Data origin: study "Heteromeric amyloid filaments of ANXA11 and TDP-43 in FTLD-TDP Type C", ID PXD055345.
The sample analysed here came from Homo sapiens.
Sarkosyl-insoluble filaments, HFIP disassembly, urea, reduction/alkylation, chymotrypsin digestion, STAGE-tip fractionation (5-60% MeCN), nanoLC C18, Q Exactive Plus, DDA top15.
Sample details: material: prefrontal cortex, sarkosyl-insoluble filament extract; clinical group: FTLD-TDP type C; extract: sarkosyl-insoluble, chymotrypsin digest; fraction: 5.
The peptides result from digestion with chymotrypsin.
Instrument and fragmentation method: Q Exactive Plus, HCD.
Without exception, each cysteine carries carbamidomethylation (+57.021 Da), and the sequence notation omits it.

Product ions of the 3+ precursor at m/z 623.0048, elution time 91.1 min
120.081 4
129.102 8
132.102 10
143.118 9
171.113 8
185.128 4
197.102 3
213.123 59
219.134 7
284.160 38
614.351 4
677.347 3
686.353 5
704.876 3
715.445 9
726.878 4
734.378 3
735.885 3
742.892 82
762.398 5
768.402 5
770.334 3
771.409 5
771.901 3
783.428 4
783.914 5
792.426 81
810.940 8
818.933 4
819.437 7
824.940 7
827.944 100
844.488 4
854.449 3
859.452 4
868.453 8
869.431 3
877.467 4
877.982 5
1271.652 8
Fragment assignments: 132.102 -> y1; 143.118 -> internal VA-CO; 171.113 -> internal VA; 185.128 -> a2; 213.123 -> b2; 219.134 -> y2; 284.160 -> b3; 715.445 -> y6; 734.378 -> y13-NH3^2; 742.892 -> y13^2; 768.402 -> b14^2; 783.428 -> y14-H2O^2; 783.914 -> y14-NH3^2; 792.426 -> y14^2; 818.933 -> y15-H2O^2; 819.437 -> y15-NH3^2; 824.940 -> b15^2; 827.944 -> y15^2; 844.488 -> y7; 859.452 -> b16-H2O^2; 868.453 -> b16^2; 1271.652 -> y11
Sequence: (ac)-AVAVGRPSNEELRNLSL
Assignment confidence: very strong
PTMs: acetylation on the N-terminus
Calculated monoisotopic mass: 1865.9959 Da
Matched intensity: 86%
Backbone bonds with an ion: 9 of 16
From protein: Septin-11 (SEPTIN11, Q9NVA2)
Residues: 2-18
Precursor neutral mass: 1865.993 Da